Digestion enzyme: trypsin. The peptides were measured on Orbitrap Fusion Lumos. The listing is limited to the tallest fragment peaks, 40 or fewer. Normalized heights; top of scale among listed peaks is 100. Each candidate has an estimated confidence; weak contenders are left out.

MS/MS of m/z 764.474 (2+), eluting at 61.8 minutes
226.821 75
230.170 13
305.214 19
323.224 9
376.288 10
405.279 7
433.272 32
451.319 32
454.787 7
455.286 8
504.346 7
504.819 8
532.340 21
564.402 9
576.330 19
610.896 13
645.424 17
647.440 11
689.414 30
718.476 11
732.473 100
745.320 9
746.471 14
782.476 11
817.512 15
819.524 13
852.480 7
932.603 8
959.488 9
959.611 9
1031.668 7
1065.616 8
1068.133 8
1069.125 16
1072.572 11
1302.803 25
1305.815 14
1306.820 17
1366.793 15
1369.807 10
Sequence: (tmtpro)-QVLTAM(ox)IK(tmtpro)
ID confidence: almost certain
Calculated mass: 1526.9351 Da; Intensity explained: 48%; Neutral mass: 1526.933 Da; Order taken from the database: none
Ions assigned:
  732.473 precursor-CH4SO++
  433.272 b1
  451.319 y1
  532.340 b2
  305.214 whole tag
  645.424 b3
  817.512 b5
  746.471 b4
  819.524 y5-CH4SO
  647.440 y3-CH4SO
  718.476 a4
  782.476 y4
  564.402 y2
  932.603 y6-CH4SO
  504.346 a2
  405.279 a1